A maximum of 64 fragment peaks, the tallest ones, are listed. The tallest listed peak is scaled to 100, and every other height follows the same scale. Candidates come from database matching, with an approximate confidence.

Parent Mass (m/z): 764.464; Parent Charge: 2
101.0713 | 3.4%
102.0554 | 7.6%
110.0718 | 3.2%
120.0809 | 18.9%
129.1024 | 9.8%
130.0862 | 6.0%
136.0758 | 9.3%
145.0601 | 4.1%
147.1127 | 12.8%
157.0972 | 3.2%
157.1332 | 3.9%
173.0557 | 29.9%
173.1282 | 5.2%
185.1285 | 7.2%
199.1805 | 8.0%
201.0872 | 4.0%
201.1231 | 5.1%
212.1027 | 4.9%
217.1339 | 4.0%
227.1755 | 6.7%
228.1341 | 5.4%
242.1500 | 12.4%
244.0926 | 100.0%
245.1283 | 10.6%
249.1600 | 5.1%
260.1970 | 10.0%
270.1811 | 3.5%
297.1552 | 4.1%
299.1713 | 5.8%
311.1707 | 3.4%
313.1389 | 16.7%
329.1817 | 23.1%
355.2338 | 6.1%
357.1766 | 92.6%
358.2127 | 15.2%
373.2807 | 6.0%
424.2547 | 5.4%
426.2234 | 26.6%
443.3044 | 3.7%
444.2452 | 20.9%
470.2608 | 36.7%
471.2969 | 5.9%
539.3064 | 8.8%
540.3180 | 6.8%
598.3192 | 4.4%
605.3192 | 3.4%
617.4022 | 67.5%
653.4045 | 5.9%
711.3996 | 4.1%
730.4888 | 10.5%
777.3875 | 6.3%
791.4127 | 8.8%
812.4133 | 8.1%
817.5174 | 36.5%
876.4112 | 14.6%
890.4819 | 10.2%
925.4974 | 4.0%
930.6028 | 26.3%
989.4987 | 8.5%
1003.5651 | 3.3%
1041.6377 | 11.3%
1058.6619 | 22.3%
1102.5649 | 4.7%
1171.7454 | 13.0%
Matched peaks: [(147.1127, "y1 +K"), (260.1970, "y2 +L"), (373.2807, "y3 +L"), (617.4022, "y5 +PF"), (730.4888, "y6 +I"), (817.5174, "y7 +S"), (930.6028, "y8 +I"), (1058.6619, "y9 +Q"), (1171.7454, "y10 +L"), (173.0557, "b1 +(+43.01)-E"), (244.0926, "b2 +A"), (357.1766, "b3 +L"), (470.2608, "b4 +L"), (598.3192, "b5 +Q"), (711.3996, "b6 +I"), (129.1024, "y1-H2O"), (130.0862, "y1-NH3"), (1041.6377, "y9-NH3"), (145.0601, "a1"), (329.1817, "a3"), (157.1332, "internal AL-CO"), (173.1282, "internal IS-CO"), (185.1285, "internal AL"), (199.1805, "internal LL-CO"), (201.1231, "internal IS"), (217.1339, "internal PF-CO"), (227.1755, "internal LL"), (242.1500, "internal LQ"), (245.1283, "internal PF"), (355.2338, "internal LLQ"), (358.2127, "internal IPF"), (471.2969, "internal IPFL"), (101.0713, "imm(Q)"), (102.0554, "imm(E)"), (120.0809, "imm(F)")]
Peptide call: (+43.01)-EALLQISIPFLLK (almost certain)
Modified residues: carbamylation on the N-terminus
Explained intensity: 75%
Protein: Protein Niban 2 (NIBAN2, Q96TA1)
Residues the ladder does not order: P9-F10

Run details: The origin of the sample is Homo sapiens. Sample conditions: material: cell line; strain: KURAMOCHI. The protease here was trypsin. Method used for fragmentation: HCD.